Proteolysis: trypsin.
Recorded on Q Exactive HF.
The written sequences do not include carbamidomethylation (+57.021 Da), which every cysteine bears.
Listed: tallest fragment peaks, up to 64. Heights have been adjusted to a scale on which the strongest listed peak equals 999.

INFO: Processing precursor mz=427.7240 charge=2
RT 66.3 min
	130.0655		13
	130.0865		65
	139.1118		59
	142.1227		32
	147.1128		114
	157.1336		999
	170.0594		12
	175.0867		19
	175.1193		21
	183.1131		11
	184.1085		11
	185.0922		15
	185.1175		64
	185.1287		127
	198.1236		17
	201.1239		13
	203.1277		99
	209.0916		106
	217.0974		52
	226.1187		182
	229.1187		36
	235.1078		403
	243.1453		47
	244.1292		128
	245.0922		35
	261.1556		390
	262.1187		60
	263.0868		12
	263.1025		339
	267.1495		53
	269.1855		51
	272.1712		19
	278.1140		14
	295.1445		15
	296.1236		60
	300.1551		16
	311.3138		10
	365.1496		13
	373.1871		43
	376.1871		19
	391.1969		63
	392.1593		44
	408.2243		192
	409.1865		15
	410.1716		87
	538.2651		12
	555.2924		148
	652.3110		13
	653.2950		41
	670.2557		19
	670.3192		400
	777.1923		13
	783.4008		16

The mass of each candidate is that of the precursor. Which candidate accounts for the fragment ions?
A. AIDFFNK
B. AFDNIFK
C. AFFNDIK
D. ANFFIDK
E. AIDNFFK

A

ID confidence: 0.99
Annotated peaks: 147.1128 (y1) | 261.1556 (y2) | 408.2243 (y3) | 555.2924 (y4) | 670.3192 (y5) | 783.4008 (y6) | 185.1287 (b2) | 300.1551 (b3) | 130.0865 (y1-NH3) | 243.1453 (y2-H2O) | 244.1292 (y2-NH3) | 391.1969 (y3-NH3) | 538.2651 (y4-NH3) | 652.3110 (y5-H2O) | 653.2950 (y5-NH3) | 157.1336 (a2) | 201.1239 (internal ID-CO) | 229.1187 (internal ID) | 235.1078 (internal DF-CO) | 262.1187 (internal FN) | 263.1025 (internal DF) | 267.1495 (internal FF-CO) | 295.1445 (internal FF) | 376.1871 (internal IDF) | 409.1865 (internal FFN) | 410.1716 (internal DFF)